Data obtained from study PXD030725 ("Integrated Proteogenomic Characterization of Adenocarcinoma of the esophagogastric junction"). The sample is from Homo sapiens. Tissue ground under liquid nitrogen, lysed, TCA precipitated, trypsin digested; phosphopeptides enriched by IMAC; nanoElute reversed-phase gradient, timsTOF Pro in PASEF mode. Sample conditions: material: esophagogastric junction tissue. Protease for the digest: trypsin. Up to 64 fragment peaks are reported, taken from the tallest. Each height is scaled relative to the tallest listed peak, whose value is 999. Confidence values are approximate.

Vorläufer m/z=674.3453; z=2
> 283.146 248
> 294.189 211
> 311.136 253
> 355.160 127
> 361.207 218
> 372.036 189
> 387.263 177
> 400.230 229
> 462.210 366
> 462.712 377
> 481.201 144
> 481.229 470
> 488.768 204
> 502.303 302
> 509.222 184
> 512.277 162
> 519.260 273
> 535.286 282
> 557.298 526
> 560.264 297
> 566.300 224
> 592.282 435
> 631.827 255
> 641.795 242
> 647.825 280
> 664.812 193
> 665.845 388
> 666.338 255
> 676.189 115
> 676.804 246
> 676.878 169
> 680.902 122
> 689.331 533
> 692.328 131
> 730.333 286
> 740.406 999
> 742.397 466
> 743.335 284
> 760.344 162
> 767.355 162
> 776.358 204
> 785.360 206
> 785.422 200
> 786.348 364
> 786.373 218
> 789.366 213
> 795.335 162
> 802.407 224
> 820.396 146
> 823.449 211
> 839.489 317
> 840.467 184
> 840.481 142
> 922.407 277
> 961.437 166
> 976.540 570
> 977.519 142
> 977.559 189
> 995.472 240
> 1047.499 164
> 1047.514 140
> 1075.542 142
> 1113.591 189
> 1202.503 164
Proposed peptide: SFHHVTHDLVR - almost certain
Modifications: none
Chemical formula: C60H90N20O16
Monoisotopic mass: 1346.6844 Da
Mass error: -6.2 ppm
Bond coverage: 6 of 10
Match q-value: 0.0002
Protein match: Transformation/transcription domain-associated protein (TRRAP, Q9Y4A5)
Protein positions: 1237-1247
Protein's organism: Homo sapiens
Precursor neutral mass: 1346.676 Da
Order not fixed by the main ion series: S1-F2, T6-H7, L9-R11
Peak labels: {"a4": 481.229, "y8++": 488.768, "y4": 502.303, "b4": 509.222, "y9++": 557.298, "p-NH3++": 665.845, "y6": 740.406, "y7": 839.489, "b8": 961.437, "y8": 976.540, "y9": 1113.591}